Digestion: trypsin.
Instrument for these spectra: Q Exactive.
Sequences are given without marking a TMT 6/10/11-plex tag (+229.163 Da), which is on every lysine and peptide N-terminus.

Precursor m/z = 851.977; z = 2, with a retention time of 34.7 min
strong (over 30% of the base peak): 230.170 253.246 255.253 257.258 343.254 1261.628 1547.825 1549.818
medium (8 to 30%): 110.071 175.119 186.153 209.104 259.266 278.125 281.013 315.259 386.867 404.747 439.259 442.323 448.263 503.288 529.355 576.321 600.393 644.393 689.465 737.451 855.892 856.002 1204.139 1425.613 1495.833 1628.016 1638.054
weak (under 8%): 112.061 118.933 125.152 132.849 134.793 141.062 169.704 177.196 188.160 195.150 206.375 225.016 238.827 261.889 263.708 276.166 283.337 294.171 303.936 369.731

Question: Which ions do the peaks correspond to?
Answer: 230.170 -> cleaved tag, 343.254 -> b1, 1261.628 -> y11, 315.259 -> a1, 442.323 -> b2, 600.393 -> b4, 737.451 -> b5, 529.355 -> b3, 110.071 -> H immonium, 576.321 -> b9^2, 448.263 -> b7^2, 503.288 -> b8-H2O^2, 175.119 -> y1, 404.747 -> b6^2, 439.259 -> b7-H2O^2, 276.166 -> y2

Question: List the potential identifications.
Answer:
1. LVSAHASQQIYTR | 0.99

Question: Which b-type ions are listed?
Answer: b1, b2, b3, b4, b5, b6, b7 and b9.

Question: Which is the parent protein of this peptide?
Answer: Ribosomal protein S25B (KIW84_057220, A0A9D5AM80, Pisum sativum), residues 325 to 337 (not unique: other genes encoding it, 1).